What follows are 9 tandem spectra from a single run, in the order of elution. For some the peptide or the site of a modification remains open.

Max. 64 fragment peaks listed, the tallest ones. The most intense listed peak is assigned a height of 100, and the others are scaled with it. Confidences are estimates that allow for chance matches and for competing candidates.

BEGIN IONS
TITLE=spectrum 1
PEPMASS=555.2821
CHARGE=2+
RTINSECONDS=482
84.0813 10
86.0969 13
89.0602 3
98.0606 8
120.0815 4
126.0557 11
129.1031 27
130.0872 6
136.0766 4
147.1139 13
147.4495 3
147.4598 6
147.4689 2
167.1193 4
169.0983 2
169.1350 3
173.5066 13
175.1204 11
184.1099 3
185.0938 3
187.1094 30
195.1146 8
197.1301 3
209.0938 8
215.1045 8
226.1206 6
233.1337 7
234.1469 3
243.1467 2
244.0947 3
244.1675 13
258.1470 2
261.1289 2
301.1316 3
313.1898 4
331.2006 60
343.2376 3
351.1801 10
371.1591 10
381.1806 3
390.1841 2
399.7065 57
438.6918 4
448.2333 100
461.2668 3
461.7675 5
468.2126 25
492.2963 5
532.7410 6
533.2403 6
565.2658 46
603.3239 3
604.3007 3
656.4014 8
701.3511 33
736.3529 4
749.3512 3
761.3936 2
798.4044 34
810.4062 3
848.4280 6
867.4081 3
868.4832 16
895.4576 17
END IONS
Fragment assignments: 448.2333 y9^2+; 331.2006 y3; 399.7065 y8^2+; 565.2658 int. PPPSAD; 798.4044 y8; 701.3511 y7; 187.1094 a2; 129.1031 y1-H2O; 468.2126 int. PPSAD; 895.4576 y9; 147.1139 y1; 351.1801 y7^2+; 84.0813 K-NH3 immonium; 371.1591 int. PSAD; 195.1146 int. PP; 215.1045 b2; 130.0872 y1-NH3; 313.1898 y3-H2O; 167.1193 int. PP-CO; 234.1469 y2; 169.1350 int. VP-CO; 604.3007 y6; 197.1301 int. VP; 185.0938 int. PS
Best hit: DVPPPSADPSK (0.99)
Formula: C48H76N12O18
Explained intensity: 70%
Cleavages seen: 7 of 10
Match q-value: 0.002
Observed mass: 1108.550 Da

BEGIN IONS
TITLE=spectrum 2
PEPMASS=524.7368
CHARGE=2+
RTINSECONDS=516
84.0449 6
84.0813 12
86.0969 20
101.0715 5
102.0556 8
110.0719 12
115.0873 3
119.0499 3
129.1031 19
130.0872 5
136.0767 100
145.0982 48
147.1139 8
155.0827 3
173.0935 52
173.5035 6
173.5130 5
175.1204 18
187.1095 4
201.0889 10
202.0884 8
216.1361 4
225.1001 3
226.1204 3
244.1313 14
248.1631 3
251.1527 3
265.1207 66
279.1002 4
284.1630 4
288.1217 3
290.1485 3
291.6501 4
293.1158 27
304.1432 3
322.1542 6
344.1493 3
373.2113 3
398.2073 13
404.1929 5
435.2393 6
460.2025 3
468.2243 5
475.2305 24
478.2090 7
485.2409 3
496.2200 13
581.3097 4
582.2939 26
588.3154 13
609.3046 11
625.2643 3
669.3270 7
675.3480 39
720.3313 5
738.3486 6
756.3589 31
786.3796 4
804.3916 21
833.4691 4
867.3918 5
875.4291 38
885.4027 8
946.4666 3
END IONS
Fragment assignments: 136.0767 Y immonium; 265.1207 a2; 756.3589 y7; 293.1158 b2; 582.2939 y5; 86.0969 L/I immonium; 398.2073 y3; 110.0719 H immonium; 102.0556 E immonium; 885.4027 y8; 669.3270 y6; 435.2393 int. PSHI; 84.0449 E-H2O immonium; 322.1542 int. PSH; 738.3486 y7-H2O; 867.3918 y8-H2O; 291.6501 y5^2+; 485.2409 y4; 304.1432 int. PSH-H2O; 251.1527 int. HI; 225.1001 int. SH
Best hit: YESSPSHIE (0.99)
Formula: C45H65N11O18
Explained intensity: 44%
Cleavages seen: 6 of 8
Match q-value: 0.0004
Observed mass: 1047.459 Da

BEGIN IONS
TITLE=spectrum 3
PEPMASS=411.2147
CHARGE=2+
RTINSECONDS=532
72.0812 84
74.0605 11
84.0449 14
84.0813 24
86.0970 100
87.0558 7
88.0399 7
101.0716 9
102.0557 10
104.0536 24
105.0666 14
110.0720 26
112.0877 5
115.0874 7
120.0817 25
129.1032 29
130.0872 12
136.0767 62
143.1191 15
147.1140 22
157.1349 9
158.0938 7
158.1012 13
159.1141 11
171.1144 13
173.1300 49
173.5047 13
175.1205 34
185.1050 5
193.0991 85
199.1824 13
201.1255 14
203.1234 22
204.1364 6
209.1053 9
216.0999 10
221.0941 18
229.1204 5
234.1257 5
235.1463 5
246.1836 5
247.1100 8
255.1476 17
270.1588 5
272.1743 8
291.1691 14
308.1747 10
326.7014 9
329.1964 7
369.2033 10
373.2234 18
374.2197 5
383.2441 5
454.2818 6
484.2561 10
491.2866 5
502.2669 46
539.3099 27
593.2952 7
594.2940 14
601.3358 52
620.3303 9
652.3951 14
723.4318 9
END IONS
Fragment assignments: 193.0991 a2; 72.0812 V immonium; 136.0767 Y immonium; 601.3358 y5; 502.2669 y4; 175.1205 y1; 373.2234 y3; 221.0941 b2; 255.1476 y2-NH3; 84.0449 E-H2O immonium; 74.0605 T immonium; 484.2561 y4-H2O; 102.0557 E immonium; 272.1743 y2; 158.0938 y1-NH3; 112.0877 R-NH3 immonium
Best hit: GYVETPR (0.99)
Formula: C36H56N10O12
Explained intensity: 41%
Cleavages seen: 5 of 6
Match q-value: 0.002
Observed mass: 820.415 Da

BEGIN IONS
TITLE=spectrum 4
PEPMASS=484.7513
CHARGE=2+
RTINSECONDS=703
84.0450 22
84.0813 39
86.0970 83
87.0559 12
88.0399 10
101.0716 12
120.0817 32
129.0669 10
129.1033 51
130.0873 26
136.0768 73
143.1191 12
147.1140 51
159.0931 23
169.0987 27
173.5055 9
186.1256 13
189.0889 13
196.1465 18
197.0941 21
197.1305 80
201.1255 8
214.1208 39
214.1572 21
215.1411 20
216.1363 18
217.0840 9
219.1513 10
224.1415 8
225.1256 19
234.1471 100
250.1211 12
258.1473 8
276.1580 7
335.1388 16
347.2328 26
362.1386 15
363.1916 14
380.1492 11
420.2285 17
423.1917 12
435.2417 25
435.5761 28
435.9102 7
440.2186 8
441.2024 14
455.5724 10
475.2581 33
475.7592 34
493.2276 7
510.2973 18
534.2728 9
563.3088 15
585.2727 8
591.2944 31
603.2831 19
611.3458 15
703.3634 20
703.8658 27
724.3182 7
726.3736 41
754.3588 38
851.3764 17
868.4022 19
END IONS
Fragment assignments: 86.0970 L/I immonium; 136.0768 Y immonium; 129.1033 y1-H2O; 147.1140 y1; 726.3736 y6; 84.0813 K-NH3 immonium; 130.0873 y1-NH3; 84.0450 E-H2O immonium; 215.1411 a2; 225.1256 b2-H2O; 420.2285 y7^2+; 563.3088 y5; 363.1916 y3; 258.1473 y2-H2O; 276.1580 y2
Best hit: EIYSISEK (0.90)
Formula: C43H69N9O16
Explained intensity: 33%
Cleavages seen: 6 of 7
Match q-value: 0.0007
Observed mass: 967.488 Da

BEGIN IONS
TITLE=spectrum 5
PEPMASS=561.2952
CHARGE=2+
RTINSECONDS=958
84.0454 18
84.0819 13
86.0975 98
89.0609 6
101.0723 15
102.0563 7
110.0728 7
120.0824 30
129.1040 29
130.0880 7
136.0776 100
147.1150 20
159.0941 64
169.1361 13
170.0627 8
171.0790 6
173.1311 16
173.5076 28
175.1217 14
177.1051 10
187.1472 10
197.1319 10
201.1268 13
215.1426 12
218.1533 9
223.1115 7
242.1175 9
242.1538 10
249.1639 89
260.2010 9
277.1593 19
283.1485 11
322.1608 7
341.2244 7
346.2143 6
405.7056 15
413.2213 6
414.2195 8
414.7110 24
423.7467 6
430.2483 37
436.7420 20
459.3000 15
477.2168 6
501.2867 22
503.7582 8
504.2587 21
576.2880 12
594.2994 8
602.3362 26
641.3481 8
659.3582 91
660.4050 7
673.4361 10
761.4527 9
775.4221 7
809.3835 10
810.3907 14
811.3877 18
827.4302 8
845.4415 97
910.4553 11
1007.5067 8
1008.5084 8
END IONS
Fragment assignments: 136.0776 Y immonium; 86.0975 L/I immonium; 845.4415 y8; 659.3582 y7; 249.1639 a2; 159.0941 W immonium; 430.2483 y4; 602.3362 y6; 414.7110 y8-NH3^2+; 501.2867 y5; 277.1593 b2; 175.1217 y1; 641.3481 y7-H2O; 414.2195 y8-H2O^2+; 827.4302 y8-H2O; 1008.5084 y9; 413.2213 y4-NH3
Best hit: LYWGTAPTGR (0.99)
Formula: C52H76N14O14
Explained intensity: 56%
Cleavages seen: 7 of 9
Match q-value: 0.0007
Observed mass: 1120.576 Da

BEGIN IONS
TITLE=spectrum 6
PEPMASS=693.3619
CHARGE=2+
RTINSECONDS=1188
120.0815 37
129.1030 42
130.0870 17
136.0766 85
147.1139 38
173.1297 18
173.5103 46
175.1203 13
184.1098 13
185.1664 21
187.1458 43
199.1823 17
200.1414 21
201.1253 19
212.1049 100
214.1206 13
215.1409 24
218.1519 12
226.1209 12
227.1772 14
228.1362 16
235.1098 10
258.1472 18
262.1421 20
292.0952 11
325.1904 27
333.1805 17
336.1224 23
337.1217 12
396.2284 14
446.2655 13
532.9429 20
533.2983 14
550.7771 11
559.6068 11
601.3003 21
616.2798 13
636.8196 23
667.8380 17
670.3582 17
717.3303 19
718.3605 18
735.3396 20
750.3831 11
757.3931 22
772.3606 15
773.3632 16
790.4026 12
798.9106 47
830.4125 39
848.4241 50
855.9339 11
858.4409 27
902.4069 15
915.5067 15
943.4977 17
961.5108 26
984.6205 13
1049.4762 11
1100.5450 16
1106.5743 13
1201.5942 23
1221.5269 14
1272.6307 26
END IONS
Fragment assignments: 129.1030 y1-H2O; 147.1139 y1; 858.4409 y8; 1272.6307 y12; 636.8196 y12^2+; 1201.5942 y11; 757.3931 y7; 601.3003 y11^2+; 262.1421 y2; 670.3582 y6; 130.0870 y1-NH3; 333.1805 y3; 1100.5450 y10; 533.2983 y5; 1106.5743 b11-H2O; 446.2655 y4; 550.7771 y10^2+
Best hit: IATNQTSHSLADK (0.99)
Formula: C57H96N18O22
Explained intensity: 25%
Cleavages seen: 11 of 12
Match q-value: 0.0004
Observed mass: 1384.709 Da

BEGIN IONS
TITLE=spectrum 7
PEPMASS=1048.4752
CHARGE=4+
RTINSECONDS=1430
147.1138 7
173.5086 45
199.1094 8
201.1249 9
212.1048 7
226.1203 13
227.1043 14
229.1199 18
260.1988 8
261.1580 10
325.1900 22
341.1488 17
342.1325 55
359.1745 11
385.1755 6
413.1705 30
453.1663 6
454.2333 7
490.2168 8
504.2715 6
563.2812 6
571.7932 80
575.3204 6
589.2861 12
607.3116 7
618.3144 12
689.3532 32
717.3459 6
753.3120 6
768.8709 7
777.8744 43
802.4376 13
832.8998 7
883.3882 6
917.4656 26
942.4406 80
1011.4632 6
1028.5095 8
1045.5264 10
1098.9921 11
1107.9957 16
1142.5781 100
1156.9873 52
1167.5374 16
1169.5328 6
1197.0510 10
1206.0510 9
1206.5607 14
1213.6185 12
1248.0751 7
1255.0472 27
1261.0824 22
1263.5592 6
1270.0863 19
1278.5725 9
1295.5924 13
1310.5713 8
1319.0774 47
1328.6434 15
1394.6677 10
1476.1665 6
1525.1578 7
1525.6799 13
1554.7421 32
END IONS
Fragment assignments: 1142.5781 y10; 571.7932 y10^2+; 342.1325 int. PED; 1156.9873 b20^2+; 1319.0774 b23^2+; 777.8744 y14^2+; 689.3532 y6; 1554.7421 y14; 413.1705 int. PEDA; 1255.0472 b22^2+; 917.4656 y8; 325.1900 int. PVQ; 1270.0863 b23-H3PO4^2+; 229.1199 b2; 341.1488 int. PQD; 1107.9957 b20-H3PO4^2+; 1328.6434 y12; 1206.5607 b22-H3PO4^2+ 13C; 227.1043 int. EP; 802.4376 y7; 226.1203 int. QP; 618.3144 y5; 1213.6185 y11; 1045.5264 y9; 1206.0510 b22-H3PO4^2+; 201.1249 a2; 199.1094 int. EP-CO; 260.1988 y2; 1310.5713 b23-NH3^2+; 147.1138 y1; 607.3116 y11^2+; 1525.1578 b27^2+; 454.2333 int. EPVQ; 768.8709 y14-H2O^2+; 832.8998 y15-H2O^2+; 563.2812 y10-NH3^2+; 1476.1665 b27-H3PO4^2+; 504.2715 y4
Best hit: VEVT(+79.97)SEDEKELESAAYDHAEPVQPEDAPQDIANDELK (0.65); VEVTS(+79.97)EDEKELESAAYDHAEPVQPEDAPQDIANDELK (0.15); VEVTSEDEKELES(+79.97)AAYDHAEPVQPEDAPQDIANDELK (0.10); other (0.10)
Observed mass: 4189.872 Da

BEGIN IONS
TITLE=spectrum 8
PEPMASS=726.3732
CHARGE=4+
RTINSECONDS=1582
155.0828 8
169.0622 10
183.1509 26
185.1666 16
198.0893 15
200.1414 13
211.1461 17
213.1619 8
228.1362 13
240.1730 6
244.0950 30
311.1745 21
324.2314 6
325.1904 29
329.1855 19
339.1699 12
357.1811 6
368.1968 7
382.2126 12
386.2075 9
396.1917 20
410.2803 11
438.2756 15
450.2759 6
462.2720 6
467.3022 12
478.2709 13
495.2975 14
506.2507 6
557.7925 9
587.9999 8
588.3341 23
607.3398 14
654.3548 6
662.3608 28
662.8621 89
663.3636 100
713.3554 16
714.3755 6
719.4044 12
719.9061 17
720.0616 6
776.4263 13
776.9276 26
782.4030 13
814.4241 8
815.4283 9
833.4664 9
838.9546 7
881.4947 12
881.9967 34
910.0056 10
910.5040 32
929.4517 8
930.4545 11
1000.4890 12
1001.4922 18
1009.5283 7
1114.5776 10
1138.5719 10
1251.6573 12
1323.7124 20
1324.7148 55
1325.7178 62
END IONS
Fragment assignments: -
Best hit: unknown
Observed mass: 2901.464 Da

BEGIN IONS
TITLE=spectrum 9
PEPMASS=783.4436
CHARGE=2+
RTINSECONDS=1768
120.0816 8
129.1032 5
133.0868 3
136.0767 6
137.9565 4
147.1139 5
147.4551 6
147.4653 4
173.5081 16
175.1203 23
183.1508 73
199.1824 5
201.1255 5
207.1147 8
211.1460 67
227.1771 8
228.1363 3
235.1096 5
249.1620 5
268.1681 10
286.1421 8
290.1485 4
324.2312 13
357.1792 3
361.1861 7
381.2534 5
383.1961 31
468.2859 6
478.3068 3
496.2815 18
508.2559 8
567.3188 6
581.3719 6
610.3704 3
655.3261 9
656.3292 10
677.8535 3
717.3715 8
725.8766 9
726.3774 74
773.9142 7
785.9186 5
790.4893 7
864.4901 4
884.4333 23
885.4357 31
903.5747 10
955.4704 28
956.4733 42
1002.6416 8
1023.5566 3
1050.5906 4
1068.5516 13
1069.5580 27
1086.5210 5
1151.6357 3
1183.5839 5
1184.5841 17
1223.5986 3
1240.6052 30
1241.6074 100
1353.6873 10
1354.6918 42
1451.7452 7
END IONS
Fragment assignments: 903.5747 y8; 207.1147 a2; 120.0816 F immonium; 1002.6416 y9; 790.4893 y7; 147.1139 y1; 129.1032 y1-H2O; 235.1096 b2; 478.3068 y4
Best hit: SFSNQVLAQIALFK (0.55); other (0.45)
Observed mass: 1564.873 Da

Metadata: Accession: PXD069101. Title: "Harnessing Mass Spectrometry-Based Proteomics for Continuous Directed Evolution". Organism of origin: Saccharomyces cerevisiae. Yeast OrthoRep populations carrying the Arabidopsis methionine synthases AtMS1 or AtMS2 were continuously evolved under rising selenomethionine in methionine-free medium. Label-free untargeted proteomics compared evolved with unevolved (starter) populations of each enzyme to assess target enzyme abundance and host methionine metabolic adaptation. Sample conditions: method: nano C18 LC, Orbitrap Fusion DDA, label-free. Enzyme: trypsin. The fragmentation method was HCD.